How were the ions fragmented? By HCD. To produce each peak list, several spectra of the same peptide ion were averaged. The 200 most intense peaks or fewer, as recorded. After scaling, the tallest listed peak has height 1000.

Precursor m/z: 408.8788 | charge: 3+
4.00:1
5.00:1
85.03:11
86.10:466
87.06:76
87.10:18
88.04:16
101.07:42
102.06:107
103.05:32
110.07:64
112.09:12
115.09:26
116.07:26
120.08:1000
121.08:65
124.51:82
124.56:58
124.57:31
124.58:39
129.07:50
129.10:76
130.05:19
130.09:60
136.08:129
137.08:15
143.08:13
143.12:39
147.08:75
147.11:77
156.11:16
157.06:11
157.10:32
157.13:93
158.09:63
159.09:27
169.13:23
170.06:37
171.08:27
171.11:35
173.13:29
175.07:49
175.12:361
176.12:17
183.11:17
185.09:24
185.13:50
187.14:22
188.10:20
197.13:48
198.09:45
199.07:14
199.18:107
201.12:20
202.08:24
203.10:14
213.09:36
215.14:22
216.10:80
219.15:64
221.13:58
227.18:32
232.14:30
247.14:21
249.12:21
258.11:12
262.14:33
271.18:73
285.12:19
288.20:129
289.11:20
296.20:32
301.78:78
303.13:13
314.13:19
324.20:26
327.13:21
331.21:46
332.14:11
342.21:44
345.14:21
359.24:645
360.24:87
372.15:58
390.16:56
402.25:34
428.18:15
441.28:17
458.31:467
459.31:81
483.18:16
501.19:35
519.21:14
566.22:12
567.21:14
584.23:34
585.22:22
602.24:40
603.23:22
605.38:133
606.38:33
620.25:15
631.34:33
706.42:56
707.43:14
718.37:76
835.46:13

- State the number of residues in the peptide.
  It contains 11 residues.

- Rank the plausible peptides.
  #1 SSNTETFVAIR 99%

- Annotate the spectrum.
  175.12: y(1)
288.20: y(2)
359.24: y(3)
458.31: y(4)
605.38: y(5)
706.42: y(6)
835.46: y(7)
175.07: b(2)
289.11: b(3)
390.16: b(4)
519.21: b(5)
620.25: b(6)
158.09: y(1)-NH3
271.18: y(2)-NH3
342.21: y(3)-NH3
441.28: y(4)-NH3
157.06: b(2)-H2O
372.15: b(4)-H2O
501.19: b(5)-H2O
602.24: b(6)-H2O
147.08: a(2)
143.12: VA-CO internal
157.13: AI-CO internal
171.11: VA internal
185.13: AI internal
188.10: NT-CO internal
198.09: NT-H2O internal
202.08: SN internal
216.10: NT internal
219.15: FV-CO internal
221.13: TF-CO internal
247.14: FV internal
249.12: TF internal
285.12: SNT-H2O internal
303.13: SNT internal
314.13: TET-H2O internal
327.13: NTE-H2O internal
332.14: TET internal
345.14: NTE internal
86.10: immonium L/I
87.06: immonium N
102.06: immonium E
112.09: immonium R-NH3
120.08: immonium F
87.10: immonium L/I 13C
121.08: immonium F 13C
176.12: y(1) 13C
360.24: y(3) 13C
459.31: y(4) 13C
606.38: y(5) 13C
707.43: y(6) 13C